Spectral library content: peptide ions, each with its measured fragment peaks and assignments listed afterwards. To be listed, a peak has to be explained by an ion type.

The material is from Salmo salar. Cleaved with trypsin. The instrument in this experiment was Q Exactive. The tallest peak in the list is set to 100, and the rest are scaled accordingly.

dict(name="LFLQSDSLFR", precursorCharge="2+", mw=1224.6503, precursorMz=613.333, masses=np.array([175.12, 233.16, 242.15, 261.16, 305.16, 322.19, 374.24, 389.22, 417.71, 435.27, 505.28, 522.30, 620.30, 637.33, 706.35, 724.36, 834.41, 835.40, 852.42, 947.49, 965.50, 1112.57]), heights=np.array([15, 100, 13, 62, 11, 11, 4, 3, 8, 6, 1, 56, 1, 16, 3, 84, 16, 30, 66, 3, 79, 10]), label=["y1", "a2", "int. LQ", "b2", "y2-NH3", "y2", "b3", "int. FLQ", "y7-H2O++", "y3", "y4-NH3", "y4", "y5-NH3", "y5", "y6-H2O", "y6", "y7-H2O", "y7-NH3", "y7", "y8-H2O", "y8", "y9"])
Probability: 99%

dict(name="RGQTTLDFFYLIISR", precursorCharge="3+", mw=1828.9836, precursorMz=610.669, masses=np.array([175.12, 375.23, 488.32, 544.28, 601.40, 764.47, 772.39, 919.46, 1066.54]), heights=np.array([14, 17, 83, 9, 51, 63, 100, 55, 43]), label=["y1", "y3", "y4", "b5", "y5", "y6", "b7", "b8", "b9"])
Probability: 99%

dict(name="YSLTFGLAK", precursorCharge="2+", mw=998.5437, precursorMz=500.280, masses=np.array([218.15, 223.11, 251.10, 306.14, 318.18, 331.23, 388.25, 419.23, 535.32, 636.37, 731.44, 749.46, 818.48, 836.49]), heights=np.array([61, 100, 34, 39, 23, 20, 53, 20, 56, 79, 5, 55, 10, 60]), label=["y2", "a2", "b2", "int. TFG", "int. FGL", "y3", "y4", "int. LTFG", "y5", "y6", "y7-H2O", "y7", "y8-H2O", "y8"])
Probability: 99%

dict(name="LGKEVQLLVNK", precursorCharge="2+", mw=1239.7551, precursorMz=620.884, masses=np.array([186.12, 214.12, 261.16, 299.21, 339.17, 357.17, 360.22, 428.25, 527.32, 535.83, 586.40, 655.38, 697.43, 714.46, 768.46, 813.52, 881.54, 942.56]), heights=np.array([64, 37, 100, 15, 11, 12, 40, 51, 25, 17, 10, 10, 11, 14, 14, 42, 15, 35]), label=["int. GK", "int. VN", "y2", "b3", "int. EVQ-H2O", "int. EVQ", "y3", "b4", "b5", "y9++", "y5", "b6", "y6-NH3", "y6", "b7", "y7", "b8", "y8"])
Probability: 99%